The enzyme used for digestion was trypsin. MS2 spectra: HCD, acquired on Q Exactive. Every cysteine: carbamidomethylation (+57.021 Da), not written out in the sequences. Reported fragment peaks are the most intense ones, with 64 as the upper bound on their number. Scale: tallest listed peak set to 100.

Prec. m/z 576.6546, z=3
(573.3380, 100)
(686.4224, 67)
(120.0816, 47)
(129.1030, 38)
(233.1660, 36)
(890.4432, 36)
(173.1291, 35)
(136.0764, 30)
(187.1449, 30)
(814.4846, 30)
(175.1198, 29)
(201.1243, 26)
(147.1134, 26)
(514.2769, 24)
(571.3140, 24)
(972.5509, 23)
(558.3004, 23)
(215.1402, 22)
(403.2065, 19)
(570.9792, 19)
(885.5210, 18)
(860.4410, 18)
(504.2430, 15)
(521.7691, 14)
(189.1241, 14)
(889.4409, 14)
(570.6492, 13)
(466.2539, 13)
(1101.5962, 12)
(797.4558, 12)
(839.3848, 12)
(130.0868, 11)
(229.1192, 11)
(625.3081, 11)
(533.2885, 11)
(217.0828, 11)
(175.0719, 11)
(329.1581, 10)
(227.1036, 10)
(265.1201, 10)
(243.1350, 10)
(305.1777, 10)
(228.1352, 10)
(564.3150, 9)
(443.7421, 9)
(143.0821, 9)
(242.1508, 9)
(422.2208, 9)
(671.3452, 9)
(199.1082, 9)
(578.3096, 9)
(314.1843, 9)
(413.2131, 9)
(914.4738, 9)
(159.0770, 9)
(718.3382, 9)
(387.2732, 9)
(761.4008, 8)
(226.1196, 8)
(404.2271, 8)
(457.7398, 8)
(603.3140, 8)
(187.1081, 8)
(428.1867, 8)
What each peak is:
175.1198: y(1)+
387.2732: y(3)+
573.3380: y(5)+
686.4224: y(6)+
814.4846: y(7)+
885.5210: y(8)+
972.5509: y(9)+
1101.5962: y(10)+
329.1581: b(3)+
514.2769: b(5)+
314.1843: b(6)++
422.2208: b(8)++
914.4738: b(9)+
457.7398: b(9)++
521.7691: b(10)++
578.3096: b(11)++
671.3452: b(13)++
797.4558: y(7)-NH3+
305.1777: b(6)-H2O++
413.2131: b(8)-H2O++
570.6492: parent-H2O+++
570.9792: parent-NH3+++
571.3140: parent-NH3+++ iso1
Sequence: RGDGKIESAQLGEVLR, almost certain, 99%
Molecular formula: C72H126N24O25 | Calculated mass: 1726.9326 Da | Precursor mass error: +5.4 ppm | Explained intensity: 41% | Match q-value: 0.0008